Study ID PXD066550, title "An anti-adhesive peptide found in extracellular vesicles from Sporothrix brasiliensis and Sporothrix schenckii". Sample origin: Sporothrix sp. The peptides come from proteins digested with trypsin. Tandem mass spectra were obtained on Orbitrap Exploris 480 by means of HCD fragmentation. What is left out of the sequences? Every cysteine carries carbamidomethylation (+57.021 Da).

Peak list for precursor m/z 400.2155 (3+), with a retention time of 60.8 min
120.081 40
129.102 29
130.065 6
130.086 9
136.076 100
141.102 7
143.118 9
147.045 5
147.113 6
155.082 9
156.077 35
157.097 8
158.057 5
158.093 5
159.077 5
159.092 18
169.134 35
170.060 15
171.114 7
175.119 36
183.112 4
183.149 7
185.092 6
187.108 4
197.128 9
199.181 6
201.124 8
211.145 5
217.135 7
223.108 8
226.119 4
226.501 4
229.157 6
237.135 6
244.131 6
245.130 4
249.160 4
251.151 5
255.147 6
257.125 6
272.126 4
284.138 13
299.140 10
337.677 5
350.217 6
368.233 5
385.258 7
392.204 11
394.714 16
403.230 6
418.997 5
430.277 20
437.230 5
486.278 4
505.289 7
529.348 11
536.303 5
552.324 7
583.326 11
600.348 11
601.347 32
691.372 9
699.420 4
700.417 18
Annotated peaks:
ion	m/z
y1 +R	175.119
y3 +LD	403.230
b4	552.324
y1-NH3	158.093
immonium F	120.081
immonium Y	136.076
Assignment: KYLFPM(ox)LDR
Posterior probability: 0.90
Molecular formula: C56H87N13O14S; Calculated mass: 1197.6216 Da; Precursor mass error: +2.5 ppm; Intensity explained: 26%; Precursor neutral mass: 1197.625 Da